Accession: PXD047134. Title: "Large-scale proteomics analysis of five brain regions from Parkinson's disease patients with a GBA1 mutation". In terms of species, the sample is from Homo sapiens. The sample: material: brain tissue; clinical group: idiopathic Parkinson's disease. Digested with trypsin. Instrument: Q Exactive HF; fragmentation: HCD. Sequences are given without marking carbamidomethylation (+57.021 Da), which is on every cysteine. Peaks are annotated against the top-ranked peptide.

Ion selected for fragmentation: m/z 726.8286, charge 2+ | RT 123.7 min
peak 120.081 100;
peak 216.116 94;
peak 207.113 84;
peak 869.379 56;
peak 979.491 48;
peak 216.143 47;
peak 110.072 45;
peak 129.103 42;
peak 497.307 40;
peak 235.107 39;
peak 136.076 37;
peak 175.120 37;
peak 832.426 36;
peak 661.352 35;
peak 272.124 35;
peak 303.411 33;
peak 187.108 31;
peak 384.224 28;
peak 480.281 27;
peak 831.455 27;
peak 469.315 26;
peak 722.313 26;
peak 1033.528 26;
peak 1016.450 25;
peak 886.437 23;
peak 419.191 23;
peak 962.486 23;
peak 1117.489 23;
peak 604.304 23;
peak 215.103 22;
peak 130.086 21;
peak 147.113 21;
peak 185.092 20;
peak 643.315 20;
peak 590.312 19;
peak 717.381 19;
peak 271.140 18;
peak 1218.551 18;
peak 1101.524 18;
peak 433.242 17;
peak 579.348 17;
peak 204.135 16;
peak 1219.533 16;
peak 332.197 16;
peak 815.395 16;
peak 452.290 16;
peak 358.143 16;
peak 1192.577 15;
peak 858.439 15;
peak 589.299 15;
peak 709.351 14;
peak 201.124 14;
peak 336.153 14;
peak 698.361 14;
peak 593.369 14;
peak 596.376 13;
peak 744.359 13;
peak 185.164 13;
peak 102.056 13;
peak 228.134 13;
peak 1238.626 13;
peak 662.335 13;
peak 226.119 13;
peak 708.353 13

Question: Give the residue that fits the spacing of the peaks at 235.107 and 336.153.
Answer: A gap of 101.046 fits threonine (T), residue mass 101.048.

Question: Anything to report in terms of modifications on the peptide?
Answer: None to report.

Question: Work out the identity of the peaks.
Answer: 102.056 is imm(E), 120.081 is imm(F), 129.103 is y1-H2O, 130.086 is y1-NH3, 147.113 is y1, 187.108 is y2-NH3, 204.135 is y2, 207.113 is a2, 235.107 is b2, 332.197 is y4, 336.153 is b3, 419.191 is b4-H2O, 433.242 is y5, 722.313 is y7, 869.379 is y8, 1016.450 is y9, 1117.489 is y10, 1218.551 is y11

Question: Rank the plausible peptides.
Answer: {"SFTTFFCETGAGK": "99%"}

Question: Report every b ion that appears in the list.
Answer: b2 and b3.

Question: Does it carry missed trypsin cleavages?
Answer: There are none.